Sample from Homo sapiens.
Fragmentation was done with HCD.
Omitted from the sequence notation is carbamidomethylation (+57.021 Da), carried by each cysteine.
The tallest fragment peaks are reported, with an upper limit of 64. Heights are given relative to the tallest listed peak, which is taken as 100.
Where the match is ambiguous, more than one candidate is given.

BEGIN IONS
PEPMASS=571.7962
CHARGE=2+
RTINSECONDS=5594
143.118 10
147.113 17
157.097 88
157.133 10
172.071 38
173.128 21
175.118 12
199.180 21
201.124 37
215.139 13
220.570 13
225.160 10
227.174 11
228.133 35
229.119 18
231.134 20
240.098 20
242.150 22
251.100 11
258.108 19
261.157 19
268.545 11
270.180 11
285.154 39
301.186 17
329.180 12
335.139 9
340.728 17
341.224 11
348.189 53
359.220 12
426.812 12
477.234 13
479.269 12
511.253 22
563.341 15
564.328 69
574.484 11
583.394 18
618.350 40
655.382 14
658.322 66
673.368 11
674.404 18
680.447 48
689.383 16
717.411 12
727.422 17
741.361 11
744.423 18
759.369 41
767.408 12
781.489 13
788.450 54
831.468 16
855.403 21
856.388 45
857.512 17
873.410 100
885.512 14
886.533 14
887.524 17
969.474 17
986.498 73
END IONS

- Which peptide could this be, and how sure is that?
  [+43.0058]-IINTFYSNK
Probability: 0.99

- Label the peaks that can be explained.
  y1 147.113
b1 157.097
y2 261.157
b2 270.180
INT internal 329.180
y3 348.189
y4 511.253
y5 658.322
y6-H2O 741.361
y6 759.369
y7-H2O 855.403
y7-NH3 856.388
y7 873.410
y8-NH3 969.474
y8 986.498

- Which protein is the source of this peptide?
  Heat shock protein HSP 90-alpha A2 (HSP90AA2P, Q14568), residues 33 to 41 (other genes whose proteins hold it: 4).

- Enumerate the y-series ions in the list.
  y1, y2, y3, y4, y5, y6, y7 and y8.

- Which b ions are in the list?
  b1 and b2.

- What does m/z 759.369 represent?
  That's y6 at m/z 759.369, in other words the last 6 residues (TFYSNK), charge 1+.